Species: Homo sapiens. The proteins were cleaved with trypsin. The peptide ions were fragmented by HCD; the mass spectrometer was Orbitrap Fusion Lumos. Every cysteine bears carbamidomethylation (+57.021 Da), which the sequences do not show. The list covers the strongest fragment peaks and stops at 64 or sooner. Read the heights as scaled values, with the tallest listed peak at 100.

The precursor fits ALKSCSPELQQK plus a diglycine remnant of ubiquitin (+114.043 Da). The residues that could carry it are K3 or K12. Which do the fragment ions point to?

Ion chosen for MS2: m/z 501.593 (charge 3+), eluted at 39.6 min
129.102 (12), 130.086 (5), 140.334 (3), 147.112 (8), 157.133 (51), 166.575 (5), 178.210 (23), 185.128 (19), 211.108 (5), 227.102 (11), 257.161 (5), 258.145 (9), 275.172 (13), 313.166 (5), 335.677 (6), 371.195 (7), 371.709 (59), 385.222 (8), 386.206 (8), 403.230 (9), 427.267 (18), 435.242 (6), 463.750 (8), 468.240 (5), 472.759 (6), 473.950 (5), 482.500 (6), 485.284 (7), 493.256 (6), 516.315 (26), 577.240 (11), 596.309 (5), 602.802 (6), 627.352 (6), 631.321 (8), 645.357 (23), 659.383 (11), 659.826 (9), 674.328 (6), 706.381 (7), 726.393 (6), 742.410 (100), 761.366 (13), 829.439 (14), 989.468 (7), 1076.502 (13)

The modification is placed on K3, which gives ALK[+114.0429]SCSPELQQK. For y(6)++ at 371.709, y(4)+ at 516.315 and y(6)+ at 742.410, K3 gives a match and placement on K12 gives none.

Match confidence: 99%
Annotated peaks:
742.410  y(6)+
371.709  y(6)++
157.133  a(2)+
516.315  y(4)+
645.357  y(5)+
185.128  b(2)+
427.267  b(3)+
829.439  y(7)+
1076.502  y(9)+
275.172  y(2)+
761.366  b(6)+
129.102  y(1)-H2O+
227.102  PE internal
577.240  K[+114.0429]SCS internal
258.145  y(2)-NH3+
659.826  y(10)++
403.230  y(3)+
385.222  y(3)-H2O+
386.206  y(3)-NH3+
147.112  y(1)+
989.468  y(8)+
371.195  ELQ internal
674.328  b(5)+
627.352  y(5)-H2O+
596.309  PELQQ internal
130.086  y(1)-NH3+
257.161  y(2)-H2O+